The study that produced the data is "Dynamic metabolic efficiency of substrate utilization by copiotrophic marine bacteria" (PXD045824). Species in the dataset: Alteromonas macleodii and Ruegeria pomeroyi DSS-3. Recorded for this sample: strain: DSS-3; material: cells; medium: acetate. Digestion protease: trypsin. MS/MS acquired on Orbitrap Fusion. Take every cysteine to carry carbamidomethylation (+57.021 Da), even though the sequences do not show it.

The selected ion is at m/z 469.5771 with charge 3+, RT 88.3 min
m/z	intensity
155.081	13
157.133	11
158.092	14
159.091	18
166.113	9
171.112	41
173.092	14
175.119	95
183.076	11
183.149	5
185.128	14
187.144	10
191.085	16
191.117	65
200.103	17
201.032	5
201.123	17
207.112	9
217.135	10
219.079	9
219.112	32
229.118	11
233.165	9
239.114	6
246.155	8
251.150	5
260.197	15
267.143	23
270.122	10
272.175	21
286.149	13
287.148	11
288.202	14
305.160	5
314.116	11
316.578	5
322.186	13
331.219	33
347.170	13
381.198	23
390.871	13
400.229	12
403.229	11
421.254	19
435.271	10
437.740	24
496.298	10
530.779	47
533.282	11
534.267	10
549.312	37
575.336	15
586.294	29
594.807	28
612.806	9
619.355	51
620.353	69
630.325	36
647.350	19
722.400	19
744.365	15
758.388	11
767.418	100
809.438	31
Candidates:
  FAQWILDSDRR (0.99)
PTMs: none
Bond coverage: 8 of 10
Source protein: Regulatory protein VirG (SPOA0357, Q5LKM4)
Protein positions: 140-150
Taxon: Ruegeria pomeroyi
Neutral mass: 1405.709 Da
Residues the ladder does not order: L6-D7, S8-D9
Assignments:
y_1 175.12
a_2 191.12
y_8++ 530.78
y_10++ 630.33
y_2 331.22
b_2 219.11
y_9-NH3++ 586.29
y_9++ 594.81
y_7++ 437.74
y_4++ 267.14
y_6++ 381.20
Imm-W 159.09
y_6-NH3 744.37
y_1-NH3 158.09
b_3 347.17
y_4 533.28
y_2++ 166.11